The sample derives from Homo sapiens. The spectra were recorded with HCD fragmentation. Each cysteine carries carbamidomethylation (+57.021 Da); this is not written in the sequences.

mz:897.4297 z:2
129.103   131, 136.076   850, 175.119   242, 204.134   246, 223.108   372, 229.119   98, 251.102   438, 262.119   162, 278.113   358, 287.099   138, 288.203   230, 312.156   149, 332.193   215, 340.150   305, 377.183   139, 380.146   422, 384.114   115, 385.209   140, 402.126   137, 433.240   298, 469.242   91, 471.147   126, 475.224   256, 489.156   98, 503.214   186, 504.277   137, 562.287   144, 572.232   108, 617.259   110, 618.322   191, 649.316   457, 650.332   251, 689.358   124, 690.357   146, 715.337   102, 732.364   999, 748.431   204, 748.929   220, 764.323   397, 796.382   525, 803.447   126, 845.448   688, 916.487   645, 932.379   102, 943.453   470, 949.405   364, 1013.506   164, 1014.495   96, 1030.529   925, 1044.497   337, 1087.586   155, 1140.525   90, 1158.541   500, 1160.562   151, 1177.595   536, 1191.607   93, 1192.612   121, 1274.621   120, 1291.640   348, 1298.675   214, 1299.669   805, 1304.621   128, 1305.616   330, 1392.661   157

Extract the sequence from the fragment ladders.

The precursor is at m/z 897.4297, its charge is 2+, and its neutral mass is 1792.845 Da.

The y series is read from the C-terminus and starts from water plus a proton (19.018):
y1 175.119: +156.101 = R
y2 288.203: +113.084 = L/I
y4 504.277: +216.074 = perhaps D + T, or E + S (order unknown)
y5 618.322: +114.045 = N
y6 732.364: +114.042 = N
y7 845.448: +113.084 = L/I
y8 916.487: +71.039 = A
y9 1030.529: +114.042 = N
y10 1177.595: +147.066 = F
y11 1291.640: +114.045 = N
From: last y ion; to: whole peptide (MH+); difference: 502.21 = a gap that this step does not resolve

Stepping through the b ions from the N-terminus, beginning from a proton (1.007):
b? 340.150: +339.143 = a gap that this step does not resolve
b? 503.214: +163.064 = Y
b? 617.259: +114.045 = N
b? 764.323: +147.064 = F
b? 949.405: +185.082 = perhaps A + N, or G + Q (order unknown)

Sequence with mass gaps: [gap 339.143]YNFNALNN[gap 216.074]LR. Read L as L or I.

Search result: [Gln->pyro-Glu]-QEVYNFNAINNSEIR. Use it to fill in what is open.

- [Gln->pyro-Glu]-QEV: calculated 339.143, observed 339.143
- SE: calculated 216.075, observed 216.074
Calculated mass 1792.838 Da; observed 1792.845 Da.

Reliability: 99%
Marked peaks:
y6: 732.364
y9: 1030.529
imm. Y: 136.076
y7: 845.448
y8: 916.487
y10: 1177.595
b6: 764.323
b8: 949.405
int. YN: 278.113
y11: 1291.640
b3: 340.150
y1: 175.119
y2: 288.203
y5: 618.322
b4: 503.214
y9-NH3: 1013.506
int. NF: 262.119
y10-NH3: 1160.562
a3: 312.156
int. VYN: 377.183
y4: 504.277
y11-NH3: 1274.621
b5: 617.259
y6-NH3: 715.337
b8-NH3: 932.379
int. EV: 229.119